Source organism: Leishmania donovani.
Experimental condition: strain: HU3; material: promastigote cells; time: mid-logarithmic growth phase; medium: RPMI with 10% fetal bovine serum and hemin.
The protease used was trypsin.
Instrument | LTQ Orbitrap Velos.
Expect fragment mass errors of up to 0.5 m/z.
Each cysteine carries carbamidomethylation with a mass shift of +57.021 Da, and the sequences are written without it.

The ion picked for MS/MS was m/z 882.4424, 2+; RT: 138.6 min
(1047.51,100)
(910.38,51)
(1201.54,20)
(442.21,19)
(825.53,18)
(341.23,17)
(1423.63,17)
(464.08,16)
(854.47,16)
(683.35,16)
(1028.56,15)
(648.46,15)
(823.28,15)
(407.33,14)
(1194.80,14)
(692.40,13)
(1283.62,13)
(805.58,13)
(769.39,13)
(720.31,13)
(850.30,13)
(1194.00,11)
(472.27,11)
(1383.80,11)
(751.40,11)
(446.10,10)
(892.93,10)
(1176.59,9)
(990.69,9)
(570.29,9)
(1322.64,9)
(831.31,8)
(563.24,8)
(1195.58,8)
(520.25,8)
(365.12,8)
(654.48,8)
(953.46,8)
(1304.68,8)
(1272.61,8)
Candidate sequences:
  NLLTQFHSMEVTTDK	99%
Formula: C76H122N20O26S
Monoisotopic mass: 1762.8560 Da
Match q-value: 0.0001
Species: Leishmania donovani
Precursor neutral mass: 1762.870 Da
What each peak is: {"464.08": "y4", "563.24": "y5", "692.40": "y6", "823.28": "y7", "910.38": "y8", "1047.51": "y9", "1322.64": "y11", "1423.63": "y12", "825.53": "y14++", "341.23": "b3", "442.21": "b4", "570.29": "b5", "854.47": "b7", "1201.54": "b10", "1176.59": "y10-H2O", "1304.68": "y11-H2O", "1283.62": "b11-NH3", "1272.61": "a11"}